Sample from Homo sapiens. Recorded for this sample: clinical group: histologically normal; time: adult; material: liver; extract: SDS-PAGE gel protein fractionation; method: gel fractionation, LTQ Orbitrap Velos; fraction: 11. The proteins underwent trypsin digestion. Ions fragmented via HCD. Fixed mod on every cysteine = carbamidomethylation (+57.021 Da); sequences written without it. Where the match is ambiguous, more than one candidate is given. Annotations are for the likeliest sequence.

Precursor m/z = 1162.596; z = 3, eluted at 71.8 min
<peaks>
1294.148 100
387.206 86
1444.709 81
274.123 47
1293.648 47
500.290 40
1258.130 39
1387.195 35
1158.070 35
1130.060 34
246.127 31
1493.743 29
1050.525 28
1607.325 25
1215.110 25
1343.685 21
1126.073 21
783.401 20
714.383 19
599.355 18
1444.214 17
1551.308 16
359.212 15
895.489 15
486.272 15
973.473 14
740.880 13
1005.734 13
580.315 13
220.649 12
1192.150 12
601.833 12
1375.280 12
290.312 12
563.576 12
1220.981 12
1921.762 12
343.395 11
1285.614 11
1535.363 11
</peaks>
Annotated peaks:
| m/z | ion |
|---|---|
| 246.127 | a2 |
| 274.123 | b2 |
| 359.212 | a3 |
| 387.206 | b3 |
| 500.290 | b4 |
| 599.355 | b5 |
| 714.383 | b6 |
| 783.401 | b7-H2O |
| 895.489 | y8 |
| 1050.525 | y18++ |
| 1126.073 | y21-CH4SO++ |
| 1158.070 | y21++ |
| 1258.130 | y23++ |
| 1293.648 | y24++ |
| 1294.148 | y24++ iso1 |
| 1343.685 | b25-H2O++ |
| 1444.214 | y27++ |
| 1493.743 | y28++ |
Proposed sequence: CLLLVDSVASLGGTPLYM[Oxidation]DRQGIDILYSGSQK, probability 90%
Monoisotopic mass: 3484.7582 Da
Share of listed intensity explained: 60%
Bonds covered: 10 of 31
Measured neutral mass: 3484.766 Da